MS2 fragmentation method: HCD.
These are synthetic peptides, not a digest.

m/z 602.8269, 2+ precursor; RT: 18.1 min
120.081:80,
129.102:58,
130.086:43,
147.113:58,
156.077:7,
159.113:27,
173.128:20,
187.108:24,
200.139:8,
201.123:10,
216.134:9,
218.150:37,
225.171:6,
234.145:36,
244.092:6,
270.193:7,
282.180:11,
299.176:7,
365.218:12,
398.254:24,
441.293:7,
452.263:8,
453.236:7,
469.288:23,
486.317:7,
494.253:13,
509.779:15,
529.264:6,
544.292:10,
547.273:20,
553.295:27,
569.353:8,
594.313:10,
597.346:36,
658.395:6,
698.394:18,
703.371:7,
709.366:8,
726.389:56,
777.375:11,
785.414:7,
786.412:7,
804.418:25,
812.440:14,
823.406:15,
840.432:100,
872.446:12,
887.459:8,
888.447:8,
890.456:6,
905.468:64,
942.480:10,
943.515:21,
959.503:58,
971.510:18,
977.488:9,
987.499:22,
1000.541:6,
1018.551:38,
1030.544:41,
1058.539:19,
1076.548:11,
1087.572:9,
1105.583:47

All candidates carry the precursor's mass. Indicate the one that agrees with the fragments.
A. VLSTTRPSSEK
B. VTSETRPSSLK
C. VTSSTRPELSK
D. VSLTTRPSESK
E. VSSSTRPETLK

Answer: D
Matched b and y ion counts: 10 for A, 5 for B, 8 for C, 15 for D and 7 for E.

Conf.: very high
Labelled peaks: y8 (905.468), y1 (147.113), y1-H2O (129.102), y10 (1105.583), y1-NH3 (130.086), y9 (1018.551), y2 (234.145), a2 (159.113), y10++ (553.295), y7 (804.418), b2 (187.108), a9 (943.515), int(SL-CO) (173.128), y5 (547.273), b10 (1058.539), b9 (971.510), y9++ (509.779), b3-H2O (282.180), int(SL) (201.123), y10-H2O++ (544.292), p-NH3++ (594.313), y10-H2O (1087.572), y2-H2O (216.134), y8-NH3 (888.447), y8-H2O (887.459), y7-H2O (786.412), y6 (703.371), y8++ (453.236), b6 (658.395), y5-H2O (529.264), y9-H2O (1000.541)